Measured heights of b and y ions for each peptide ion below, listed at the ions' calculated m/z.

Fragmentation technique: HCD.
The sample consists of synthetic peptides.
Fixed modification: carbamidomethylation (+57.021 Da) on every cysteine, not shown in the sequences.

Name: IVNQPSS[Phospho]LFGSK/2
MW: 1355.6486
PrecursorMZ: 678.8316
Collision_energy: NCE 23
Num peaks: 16
147.1128 5 y1
213.1598 38 b2
234.1448 3 y2
291.1663 12 y3
327.2027 17 b3
438.2347 13 y4
451.7046 3 y8^2+
455.2613 48 b4
572.7554 49 y10^2+
622.2896 13 y11^2+
806.3444 4 b7
902.4019 100 y8
1030.4604 6 y9
1066.4969 4 b9
1144.5034 41 y10
1243.5719 4 y11

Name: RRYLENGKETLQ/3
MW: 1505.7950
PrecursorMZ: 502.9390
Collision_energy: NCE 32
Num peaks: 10
147.0764 100 y1
260.1605 6 y2
359.7034 3 b5^2+
509.2831 23 b8^2+
573.8044 25 b9^2+
624.3282 21 b10^2+
675.3672 1 y6
680.8702 36 b11^2+
718.3995 2 b5
889.4639 2 b7

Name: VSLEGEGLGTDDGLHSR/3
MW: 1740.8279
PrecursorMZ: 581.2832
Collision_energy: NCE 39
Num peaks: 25
175.1190 13 y1
187.1077 21 b2
200.1086 5 y3^2+
262.1510 29 y2
285.1613 4 y5^2+
300.1918 1 b3
342.6748 4 y6^2+
399.2099 31 y3
400.1883 4 y7^2+
450.7121 5 y8^2+
479.2229 14 y9^2+
512.2939 6 y4
535.7649 3 y10^2+
564.2756 4 y11^2+
569.3154 71 y5
657.3077 3 y13^2+
684.3423 37 y6
799.3693 33 y7
900.4170 24 y8
957.4385 100 y9
1070.5225 11 y10
1127.5439 23 y11
1256.5865 2 y12
1313.6080 9 y13
1442.6506 2 y14

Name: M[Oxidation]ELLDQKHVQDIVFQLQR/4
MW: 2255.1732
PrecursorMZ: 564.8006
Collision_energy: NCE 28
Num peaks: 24
175.1190 12 y1
208.6344 2 y3^2+
277.0853 11 b2
303.1775 20 y2
346.1979 14 y5^2+
390.1693 16 b3
395.7321 2 y6^2+
416.2616 65 y3
451.8871 15 b11^3+
489.5818 7 b12^3+
503.2534 4 b4
506.2500 1 b8^2+
522.6046 1 b13^3+
544.3202 62 y4
555.7842 6 b9^2+
618.2803 6 b5
619.8135 6 b10^2+
623.3511 1 y10^2+
677.3270 77 b11^2+
691.3886 100 y5
733.8690 72 b12^2+
783.4033 52 b13^2+
856.9374 10 b14^2+
920.9667 2 b15^2+

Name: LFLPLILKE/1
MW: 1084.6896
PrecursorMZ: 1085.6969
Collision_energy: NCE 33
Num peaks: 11
261.1598 88 b2
276.1554 34 y2
374.2438 53 b3
389.2395 31 y3
471.2966 71 b4
502.3235 20 y4
584.3807 92 b5
697.4647 49 b6
712.4603 100 y6
810.5488 10 b7
825.5444 12 y7

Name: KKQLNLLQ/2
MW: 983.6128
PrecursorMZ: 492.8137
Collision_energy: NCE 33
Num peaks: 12
147.0764 100 y1
257.1972 7 b2
260.1605 24 y2
306.6950 1 b5^2+
363.2371 11 b6^2+
385.2558 5 b3
419.7791 2 b7^2+
498.3398 11 b4
612.3828 11 b5
725.4669 39 b6
838.5509 25 b7
856.5251 3 y7

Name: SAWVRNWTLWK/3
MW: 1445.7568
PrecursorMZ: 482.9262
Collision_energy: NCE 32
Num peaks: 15
147.1128 38 y1
159.0764 43 b2
333.1921 46 y2
345.1557 3 b3
446.2762 11 y3
502.2773 9 y7^2+
547.3239 10 y4
551.8115 50 y8^2+
557.7933 3 b9^2+
600.3253 3 b5
644.8511 100 y9^2+
680.3697 15 y10^2+
714.3682 5 b6
1102.6156 2 y8
1114.5792 7 b9

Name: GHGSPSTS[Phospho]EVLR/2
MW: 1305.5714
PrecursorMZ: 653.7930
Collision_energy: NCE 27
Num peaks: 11
175.1190 10 y1
195.0876 100 b2
252.1091 30 b3
288.2030 5 y2
339.1411 72 b4
387.2714 9 y3
516.3140 5 y4
625.2823 13 y11^2+
968.4448 27 y8
1055.4769 9 y9
1112.4983 45 y10

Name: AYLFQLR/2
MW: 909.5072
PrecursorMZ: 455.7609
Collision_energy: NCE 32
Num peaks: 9
175.1190 13 y1
235.1077 32 b2
282.1686 1 y4^2+
288.2030 6 y2
348.1918 3 b3
416.2616 20 y3
563.3300 75 y4
676.4141 100 y5
839.4774 6 y6

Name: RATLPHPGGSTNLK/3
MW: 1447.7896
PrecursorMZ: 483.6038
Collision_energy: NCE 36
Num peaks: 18
147.1128 23 y1
260.1969 5 y2
329.1932 8 b3
338.6981 10 b6^2+
374.2398 4 y3
387.2112 18 y8^2+
415.7352 3 b8^2+
442.2773 100 b4
444.2459 4 b9^2+
475.2875 4 y4
487.7620 6 b10^2+
538.2858 3 b11^2+
539.3300 17 b5
562.3195 3 y5
595.3073 13 b12^2+
619.3409 8 y6
676.3889 83 b6
773.4152 30 y8

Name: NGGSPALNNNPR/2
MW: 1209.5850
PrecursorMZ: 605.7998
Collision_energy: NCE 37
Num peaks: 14
172.0717 35 b2
175.1190 9 y1
229.0931 21 b3
272.1717 20 y2
316.1252 11 b4
386.2146 5 y3
448.2408 23 y8^2+
500.2576 14 y4
614.3005 38 y5
727.3846 39 y6
798.4217 32 y7
895.4744 100 y8
982.5065 8 y9
1039.5280 9 y10